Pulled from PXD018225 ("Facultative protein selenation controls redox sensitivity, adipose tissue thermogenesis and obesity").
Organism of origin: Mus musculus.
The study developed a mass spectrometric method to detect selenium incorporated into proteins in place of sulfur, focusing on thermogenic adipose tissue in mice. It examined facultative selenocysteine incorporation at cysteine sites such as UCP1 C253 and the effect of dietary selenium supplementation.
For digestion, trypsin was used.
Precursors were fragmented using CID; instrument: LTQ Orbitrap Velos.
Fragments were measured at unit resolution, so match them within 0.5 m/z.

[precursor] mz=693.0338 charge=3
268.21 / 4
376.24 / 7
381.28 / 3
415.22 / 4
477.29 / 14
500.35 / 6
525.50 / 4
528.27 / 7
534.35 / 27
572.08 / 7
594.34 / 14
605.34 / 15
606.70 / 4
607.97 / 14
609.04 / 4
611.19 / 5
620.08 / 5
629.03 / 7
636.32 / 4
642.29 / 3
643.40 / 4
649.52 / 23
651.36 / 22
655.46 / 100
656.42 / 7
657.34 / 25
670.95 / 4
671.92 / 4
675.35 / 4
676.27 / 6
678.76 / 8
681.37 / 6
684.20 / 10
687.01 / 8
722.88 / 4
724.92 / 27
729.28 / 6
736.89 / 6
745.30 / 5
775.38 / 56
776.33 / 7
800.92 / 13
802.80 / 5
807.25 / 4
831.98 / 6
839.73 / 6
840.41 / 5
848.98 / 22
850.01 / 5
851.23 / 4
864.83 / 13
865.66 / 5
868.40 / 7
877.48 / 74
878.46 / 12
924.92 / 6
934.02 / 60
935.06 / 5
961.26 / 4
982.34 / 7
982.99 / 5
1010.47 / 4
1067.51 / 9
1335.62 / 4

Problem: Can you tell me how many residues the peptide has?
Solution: It contains 15 residues.

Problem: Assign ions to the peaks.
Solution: 376.24 y1 +K[TMT6plex]; 477.29 y2 +T; 605.34 y3 +Q; 1067.51 y6 +PC[Nethylmaleimide]H; 534.35 y6(2+); 607.97 y7(2+) +F; 651.36 y8(2+) +S; 724.92 y9(2+) +F; 775.38 y10(2+) +T; 848.98 y11(2+) +F; 877.48 y12(2+) +G; 934.02 y13(2+) +L; 655.46 y14(3+) +P; 381.28 b4; 528.27 b5 +F; 1010.47 b9; 1335.62 b11 +PC[Nethylmaleimide]; 736.89 b12(2+) +H; 800.92 b13(2+) +Q; 642.29 y8-H2O(2+); 868.40 y12-H2O(2+); 687.01 p-H2O(3+)

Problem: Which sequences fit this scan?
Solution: LPLGFTFSFPC[Nethylmaleimide]HQTK[TMT6plex] 99%

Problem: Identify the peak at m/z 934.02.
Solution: Peak m/z 934.02 -> y13(2+): the last 13 residues (LGFTFSFPCHQTK), charge 2+.

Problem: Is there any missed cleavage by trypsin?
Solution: Missed cleavages: none.

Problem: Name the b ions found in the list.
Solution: b4, b5, b9, b11, b12 and b13.

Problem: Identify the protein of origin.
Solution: Hexokinase-2 (Hk2, O08528), residues 148 to 162.